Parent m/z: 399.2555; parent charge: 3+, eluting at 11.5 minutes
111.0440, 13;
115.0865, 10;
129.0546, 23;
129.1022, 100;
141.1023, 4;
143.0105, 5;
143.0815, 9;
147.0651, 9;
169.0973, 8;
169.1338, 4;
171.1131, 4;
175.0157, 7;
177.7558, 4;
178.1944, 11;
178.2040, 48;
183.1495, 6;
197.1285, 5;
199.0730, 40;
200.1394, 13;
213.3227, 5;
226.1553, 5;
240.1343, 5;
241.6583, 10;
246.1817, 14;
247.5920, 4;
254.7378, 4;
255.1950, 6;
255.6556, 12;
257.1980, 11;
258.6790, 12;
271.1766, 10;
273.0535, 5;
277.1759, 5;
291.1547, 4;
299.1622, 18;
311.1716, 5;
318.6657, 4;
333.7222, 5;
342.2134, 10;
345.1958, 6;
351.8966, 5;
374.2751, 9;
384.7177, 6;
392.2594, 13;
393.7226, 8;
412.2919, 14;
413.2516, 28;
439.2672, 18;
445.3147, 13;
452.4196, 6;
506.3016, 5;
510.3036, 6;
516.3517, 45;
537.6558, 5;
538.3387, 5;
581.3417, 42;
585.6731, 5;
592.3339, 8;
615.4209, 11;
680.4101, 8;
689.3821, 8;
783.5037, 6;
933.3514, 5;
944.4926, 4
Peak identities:
- y2, 246.1817
- y3, 374.2751
- y4, 445.3147
- y5, 516.3517
- y5^2, 258.6790
- y6, 615.4209
- y8, 783.5037
- y8^2, 392.2594
- y11^3, 351.8966
- b2, 143.0815
- b3, 271.1766
- b4, 342.2134
- b5, 413.2516
- b6, 510.3036
- b6^2, 255.6556
- b7, 581.3417
- b8, 680.4101
- a2, 115.0865
- internal AAP, 240.1343
- internal AAPA, 311.1716
- internal PAVAAK, 538.3387
Proposed peptide: AAKAAPAVAAKKV
Posterior probability: 99%
Alternative assignments: n/a
Calculated monoisotopic mass: 1194.7448 Da
Precursor error: -0.1 ppm
Intensity explained: 36%
Taxon: Physcomitrium patens
Precursor neutral mass: 1194.745 Da

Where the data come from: The specimen is from Physcomitrium patens. The sample: material: gametophore; extract: endogenous peptides. The analysis was done without digesting the sample with a protease. Spectra were recorded on Q Exactive HF using HCD fragmentation.